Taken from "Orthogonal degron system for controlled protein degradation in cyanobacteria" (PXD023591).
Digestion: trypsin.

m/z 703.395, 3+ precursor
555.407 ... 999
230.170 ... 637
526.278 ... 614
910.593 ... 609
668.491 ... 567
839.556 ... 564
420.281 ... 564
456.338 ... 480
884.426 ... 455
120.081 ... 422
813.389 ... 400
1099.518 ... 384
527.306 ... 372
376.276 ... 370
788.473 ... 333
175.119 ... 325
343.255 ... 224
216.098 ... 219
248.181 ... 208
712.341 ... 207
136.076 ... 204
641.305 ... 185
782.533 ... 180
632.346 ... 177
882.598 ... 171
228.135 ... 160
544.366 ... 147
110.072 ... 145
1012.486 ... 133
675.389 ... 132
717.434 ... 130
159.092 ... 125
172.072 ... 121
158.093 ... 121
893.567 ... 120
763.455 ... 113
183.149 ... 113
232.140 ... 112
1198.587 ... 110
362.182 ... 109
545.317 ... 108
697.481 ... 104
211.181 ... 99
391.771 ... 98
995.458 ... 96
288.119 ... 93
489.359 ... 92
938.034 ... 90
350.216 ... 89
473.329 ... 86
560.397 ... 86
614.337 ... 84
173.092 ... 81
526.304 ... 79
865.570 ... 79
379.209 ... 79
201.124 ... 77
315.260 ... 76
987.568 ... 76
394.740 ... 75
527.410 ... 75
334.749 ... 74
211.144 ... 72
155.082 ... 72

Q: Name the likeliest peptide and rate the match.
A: [TMT6plex]-LLVLNGAVSQATADFFGR (near certain)

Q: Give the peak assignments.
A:
mz,ion
120.081,imm(F)
155.082,AT-H2O internal
158.093,y1-NH3+
172.072,NG internal
173.092,AT internal
175.119,y1+
216.098,SQ internal
228.135,LN internal
230.170,intact tag
232.140,y2+
288.119,TAD internal
315.260,a1+
343.255,b1+
362.182,y3-NH3+
379.209,y3+
456.338,b2+
526.278,y4+
527.410,a3+
555.407,b3+
641.305,y5+
668.491,b4+
712.341,y6+
782.533,b5+
813.389,y7+
839.556,b6+
882.598,a7+
884.426,y8+
893.567,b7-NH3+
910.593,b7+
995.458,y9-NH3+
1012.486,y9+
1099.518,y10+
1198.587,y11+

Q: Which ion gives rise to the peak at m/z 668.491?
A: The ion b4+ accounts for m/z 668.491: the first 4 residues (LLVL), charge 1+.

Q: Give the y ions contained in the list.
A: y1, y2, y3, y4, y5, y6, y7, y8, y9, y10 and y11.

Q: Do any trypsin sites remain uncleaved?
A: Missed cleavages: none.

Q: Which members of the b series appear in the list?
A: b1, b2, b3, b4, b5, b6 and b7.